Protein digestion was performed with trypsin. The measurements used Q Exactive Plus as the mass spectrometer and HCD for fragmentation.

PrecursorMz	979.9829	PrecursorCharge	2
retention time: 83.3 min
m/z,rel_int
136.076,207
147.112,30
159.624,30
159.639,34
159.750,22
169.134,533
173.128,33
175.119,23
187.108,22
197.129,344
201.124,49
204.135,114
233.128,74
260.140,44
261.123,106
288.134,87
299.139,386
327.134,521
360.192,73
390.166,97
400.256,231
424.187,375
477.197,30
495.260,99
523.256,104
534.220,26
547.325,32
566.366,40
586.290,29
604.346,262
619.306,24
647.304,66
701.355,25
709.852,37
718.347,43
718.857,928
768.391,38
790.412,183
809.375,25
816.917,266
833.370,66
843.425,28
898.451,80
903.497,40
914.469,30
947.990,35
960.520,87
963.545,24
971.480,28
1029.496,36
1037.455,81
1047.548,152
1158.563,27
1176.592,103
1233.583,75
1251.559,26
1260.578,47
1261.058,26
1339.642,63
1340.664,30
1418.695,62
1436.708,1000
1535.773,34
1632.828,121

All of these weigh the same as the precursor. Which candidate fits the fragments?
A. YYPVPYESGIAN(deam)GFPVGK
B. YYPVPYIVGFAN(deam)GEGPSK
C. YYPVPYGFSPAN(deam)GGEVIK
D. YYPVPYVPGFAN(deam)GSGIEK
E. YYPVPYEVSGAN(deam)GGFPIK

It is A, YYPVPYESGIAN(deam)GFPVGK. Counting the matched b and y ions gives 20 for A, 13 for B, 13 for C, 13 for D and 14 for E.

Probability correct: 0.98
Peak assignments: 147.112 is y1, 204.135 is y2, 400.256 is y4, 547.325 is y5, 604.346 is y6, 790.412 is y8, 903.497 is y9, 960.520 is y10, 1047.548 is y11, 1176.592 is y12, 1436.708 is y14, 718.857 is y14^2, 1535.773 is y15, 768.391 is y15^2, 1632.828 is y16, 816.917 is y16^2, 898.451 is y17^2, 327.134 is b2, 424.187 is b3, 523.256 is b4, 187.108 is y2-NH3, 1418.695 is y14-H2O, 709.852 is y14-H2O^2, 299.139 is a2, 495.260 is a4, 169.134 is int PV-CO, 197.129 is int PV, 233.128 is int YP-CO, 261.123 is int YP, 360.192 is int YPV, 390.166 is int PYE, 477.197 is int PYES, 534.220 is int PYESG, 586.290 is int PVPYE, 647.304 is int PYESGI, 136.076 is immonium Y